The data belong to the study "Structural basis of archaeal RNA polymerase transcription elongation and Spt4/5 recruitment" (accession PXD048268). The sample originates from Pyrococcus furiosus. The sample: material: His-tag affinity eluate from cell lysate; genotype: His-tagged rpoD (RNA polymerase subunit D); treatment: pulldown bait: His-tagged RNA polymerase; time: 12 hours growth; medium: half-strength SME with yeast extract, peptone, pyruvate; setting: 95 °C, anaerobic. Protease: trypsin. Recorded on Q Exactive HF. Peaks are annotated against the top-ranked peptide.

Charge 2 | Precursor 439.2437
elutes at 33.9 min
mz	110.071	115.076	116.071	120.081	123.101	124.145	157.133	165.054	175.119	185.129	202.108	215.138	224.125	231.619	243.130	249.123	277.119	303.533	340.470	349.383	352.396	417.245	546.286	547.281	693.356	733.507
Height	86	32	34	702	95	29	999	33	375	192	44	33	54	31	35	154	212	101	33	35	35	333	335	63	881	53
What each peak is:
| m/z | ion |
|---|---|
| 175.119 | y1 |
| 417.245 | y3 |
| 546.286 | y4 |
| 693.356 | y5 |
| 185.129 | b2 |
| 157.133 | a2 |
| 249.123 | internal-FE-28 |
| 277.119 | internal-FE |
| 120.081 | imm F |
Top candidate: ALFELER
Conf.: 95%
Calculated mass: 876.4705 Da; Mass error: +2.7 ppm; Intensity explained: 84%; Bond coverage: 4 of 6; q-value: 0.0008; From protein: Amidohydrolase (PFDSM3638_04215, A0A5C0XQI6); Location: 249-255; Observed mass: 876.473 Da; Order not shown by the fragments: A1-L2, L5-E6